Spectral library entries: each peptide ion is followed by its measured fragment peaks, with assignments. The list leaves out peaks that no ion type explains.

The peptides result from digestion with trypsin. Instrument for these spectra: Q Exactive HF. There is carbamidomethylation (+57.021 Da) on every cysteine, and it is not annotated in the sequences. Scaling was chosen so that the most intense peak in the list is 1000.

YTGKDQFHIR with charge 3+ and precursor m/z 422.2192
    120.081 153 (imm(F))
    136.076 1000 (imm(Y))
    175.119 232 (y1)
    186.124 77 (int(GK))
    237.124 144 (a2)
    288.204 64 (y2)
    425.261 129 (y3)
    500.773 122 (y8^2)
    551.299 115 (y9^2)
    572.331 86 (y4)
    700.388 109 (y5)
    815.424 223 (y6)
Match confidence: 99%

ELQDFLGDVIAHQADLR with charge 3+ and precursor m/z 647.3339
    120.081 632 (imm(F))
    175.119 207 (y1)
    215.139 710 (a2)
    225.124 204 (b2-18)
    235.107 145 (int(DF-28))
    243.134 117 (b2)
    244.094 280 (int(QD))
    263.103 216 (int(DF))
    286.142 216 (int(LGD))
    288.204 1000 (y2)
    353.182 287 (b3-18)
    468.208 390 (b4-18)
    474.271 152 (y4)
    511.791 155 (y9^2)
    569.312 128 (y10^2)
    597.813 506 (y11^2)
    602.325 300 (y5)
    654.357 227 (y12^2)
    727.899 152 (y13^2)
    739.381 502 (y6)
    810.419 636 (y7)
    840.919 144 (y15-17^2)
    923.507 418 (y8)
    1022.563 113 (y9)
    1194.623 536 (y11)
Match confidence: 99%

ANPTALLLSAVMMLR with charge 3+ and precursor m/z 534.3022
    131.082 59 (int(SA-28))
    141.066 255 (int(SA-18))
    143.118 71 (int(AV-28))
    158.093 149 (a2)
    159.077 57 (int(SA))
    169.061 306 (b2-17)
    171.113 126 (int(AV))
    173.093 65 (int(TA))
    175.119 260 (y1)
    181.098 112 (int(PT-18))
    186.087 425 (b2)
    199.107 43 (int(PT))
    199.182 44 (int(LL-28))
    203.121 63 (int(VM-28))
    227.174 52 (int(LL))
    231.117 47 (int(VM))
    252.134 176 (int(PTA-18))
    258.146 53 (int(SAV))
    263.089 50 (int(MM))
    270.144 256 (int(PTA))
    271.177 80 (y2-17)
    288.203 125 (y2)
    298.211 43 (int(ALL))
    383.230 310 (int(PTAL))
    402.219 56 (y3-17)
    419.243 406 (y3)
    437.211 79 (b5-18)
    438.199 68 (b5-17)
    455.225 77 (b5)
    496.310 186 (int(PTALL))
    540.316 46 (a6)
    550.283 942 (y4)
    568.307 275 (b6)
    609.401 81 (int(PTALLL))
    649.352 711 (y5)
    664.367 96 (b7-17)
    681.393 167 (b7)
    720.390 441 (y6)
    807.420 1000 (y7)
    920.503 360 (y8)
    1033.595 140 (y9)
    1146.672 51 (y10)
    1217.701 62 (y11)
Match confidence: 99%

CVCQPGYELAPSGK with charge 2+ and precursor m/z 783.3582
    129.102 67 (y1-18)
    130.087 35 (y1-17)
    133.043 312 (a1)
    136.076 51 (imm(Y))
    141.102 65 (int(AP-28))
    155.082 36 (int(PG))
    169.098 90 (int(AP))
    186.123 35 (y2-18)
    204.135 45 (y2)
    232.111 938 (a2)
    260.106 510 (b2)
    289.096 267 (int(CQ))
    291.165 57 (y3)
    318.144 45 (int(PGY))
    370.208 75 (y4-18)
    388.219 755 (y4)
    392.141 50 (a3)
    420.136 341 (b3)
    447.188 109 (int(PGYE))
    459.256 251 (y5)
    509.761 51 (y10^2)
    548.196 38 (b4)
    572.340 85 (y6)
    631.307 250 (int(PGYELA))
    645.294 42 (y12-17^2)
    701.375 74 (y7)
    921.466 111 (y9)
    1018.520 1000 (y10)
    1128.566 39 (y11-18)
    1129.550 100 (y11-17)
    1146.582 56 (y11)
    1306.602 164 (y12)
Match confidence: 99%

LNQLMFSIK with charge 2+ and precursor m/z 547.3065
    120.081 818 (imm(F))
    129.103 800 (y1-18)
    130.086 517 (y1-17)
    147.113 838 (y1)
    173.129 191 (int(SI-28))
    183.113 768 (int(SI-18))
    200.140 367 (a2)
    201.123 152 (int(SI))
    211.108 607 (b2-17)
    228.136 627 (b2)
    235.109 144 (int(FS))
    242.151 214 (int(QL))
    243.110 447 (int(NQ))
    245.132 155 (int(LM))
    260.199 377 (y2)
    279.115 105 (int(MF))
    339.166 386 (b3-17)
    347.231 649 (y3)
    356.193 327 (b3)
    392.201 112 (int(LMF))
    424.741 136 (y7-18^2)
    479.235 107 (int(LMFS))
    494.300 782 (y4)
    625.340 1000 (y5)
    738.426 899 (y6)
    848.471 186 (y7-18)
    849.456 524 (y7-17)
    866.486 658 (y7)
    963.497 376 (y8-17)
    980.534 479 (y8)
Match confidence: 99%